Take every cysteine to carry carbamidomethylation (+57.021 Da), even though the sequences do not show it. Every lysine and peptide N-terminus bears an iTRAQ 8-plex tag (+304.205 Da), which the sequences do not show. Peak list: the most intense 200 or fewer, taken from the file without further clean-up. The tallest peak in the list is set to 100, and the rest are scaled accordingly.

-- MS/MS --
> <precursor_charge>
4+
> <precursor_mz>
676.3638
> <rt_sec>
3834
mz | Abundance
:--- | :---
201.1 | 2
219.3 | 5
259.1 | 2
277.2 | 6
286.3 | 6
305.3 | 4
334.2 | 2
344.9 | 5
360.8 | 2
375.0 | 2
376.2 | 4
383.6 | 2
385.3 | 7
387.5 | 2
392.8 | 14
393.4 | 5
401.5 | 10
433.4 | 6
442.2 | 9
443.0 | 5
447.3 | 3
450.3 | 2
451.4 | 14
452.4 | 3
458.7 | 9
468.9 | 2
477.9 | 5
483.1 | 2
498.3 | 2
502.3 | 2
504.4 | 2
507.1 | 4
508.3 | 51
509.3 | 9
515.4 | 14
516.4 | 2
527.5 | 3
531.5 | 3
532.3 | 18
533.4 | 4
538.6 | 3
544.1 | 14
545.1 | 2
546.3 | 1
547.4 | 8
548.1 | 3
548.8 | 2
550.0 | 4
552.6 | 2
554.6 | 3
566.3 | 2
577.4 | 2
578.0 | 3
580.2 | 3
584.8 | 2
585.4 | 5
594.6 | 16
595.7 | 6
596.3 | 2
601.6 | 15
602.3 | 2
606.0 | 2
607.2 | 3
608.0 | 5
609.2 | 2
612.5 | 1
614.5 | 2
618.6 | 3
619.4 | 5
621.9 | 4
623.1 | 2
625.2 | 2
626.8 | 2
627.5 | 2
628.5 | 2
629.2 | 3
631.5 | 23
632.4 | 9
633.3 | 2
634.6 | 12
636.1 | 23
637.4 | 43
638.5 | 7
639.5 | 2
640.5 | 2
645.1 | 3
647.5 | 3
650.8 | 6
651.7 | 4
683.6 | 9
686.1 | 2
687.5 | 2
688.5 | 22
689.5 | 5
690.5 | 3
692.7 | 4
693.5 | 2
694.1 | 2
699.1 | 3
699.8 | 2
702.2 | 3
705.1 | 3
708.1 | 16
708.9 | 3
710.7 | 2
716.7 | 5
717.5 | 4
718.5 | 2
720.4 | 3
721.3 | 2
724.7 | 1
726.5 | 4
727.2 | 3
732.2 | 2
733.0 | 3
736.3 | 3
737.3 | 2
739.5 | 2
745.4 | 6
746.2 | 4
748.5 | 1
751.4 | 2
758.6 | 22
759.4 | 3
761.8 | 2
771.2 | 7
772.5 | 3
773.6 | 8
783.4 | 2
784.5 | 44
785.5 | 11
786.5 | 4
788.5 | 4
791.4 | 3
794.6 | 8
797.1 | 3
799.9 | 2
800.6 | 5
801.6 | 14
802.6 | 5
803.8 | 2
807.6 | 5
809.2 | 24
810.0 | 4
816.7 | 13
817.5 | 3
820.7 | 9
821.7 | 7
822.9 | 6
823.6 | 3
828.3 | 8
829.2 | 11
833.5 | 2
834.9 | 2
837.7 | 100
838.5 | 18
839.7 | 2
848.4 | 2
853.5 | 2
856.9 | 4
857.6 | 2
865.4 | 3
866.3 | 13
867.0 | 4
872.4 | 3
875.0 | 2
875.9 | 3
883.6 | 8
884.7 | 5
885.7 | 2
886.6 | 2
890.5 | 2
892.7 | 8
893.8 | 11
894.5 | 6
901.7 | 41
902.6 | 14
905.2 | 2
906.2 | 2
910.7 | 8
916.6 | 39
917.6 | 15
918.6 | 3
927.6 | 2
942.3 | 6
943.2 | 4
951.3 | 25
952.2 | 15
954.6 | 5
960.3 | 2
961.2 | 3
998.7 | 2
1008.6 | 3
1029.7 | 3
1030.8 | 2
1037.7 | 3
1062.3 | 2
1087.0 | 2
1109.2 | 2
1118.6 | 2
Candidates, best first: {"GAVVGIDLGTTNSCVAVM(ox)EGK": "99%"}
Mods: oxidation on M18 | Chemical formula: C100[13C]14H196N30[15N]2O38S2 | Monoisotopic mass: 2701.4240 Da | Precursor error: +0.8 ppm | Explained intensity: 51% | Bond coverage: 15 of 20 | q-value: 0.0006 | Measured neutral mass: 2701.426 Da | Order not shown by the fragments: G1-V3, N12-V15
Identified fragments:
334.2 → a1
392.8 → y4++
401.5 → b6++
451.4 → y1
452.4 → y1 13C
508.3 → y2
509.3 → y2 13C
532.3 → b3
533.4 → b3 13C
594.6 → b10++
631.5 → b4
632.4 → b4 13C
636.1 → b11-H2O++
637.4 → y3
638.5 → y3 13C
688.5 → b5
689.5 → b5 13C
708.1 → y10++
758.6 → y11++
784.5 → y4
785.5 → y4 13C
801.6 → b6
802.6 → b6 13C
809.2 → y12++
816.7 → b14-H2O++
837.7 → y13++
883.6 → y5
884.7 → y5 13C
901.7 → b16-H2O++
910.7 → b16++
916.6 → b7
917.6 → b7 13C
951.3 → y15++ or b17-H2O++
954.6 → y6
1029.7 → b8
1030.8 → b8 13C

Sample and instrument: Biological source: Rattus rattus. Sample details: material: INS-1E insulinoma cells; strain: INS-1E. Protease for the digest: trypsin. Acquisition: CID on LTQ Orbitrap Velos. Fragment tolerance: 0.5 m/z.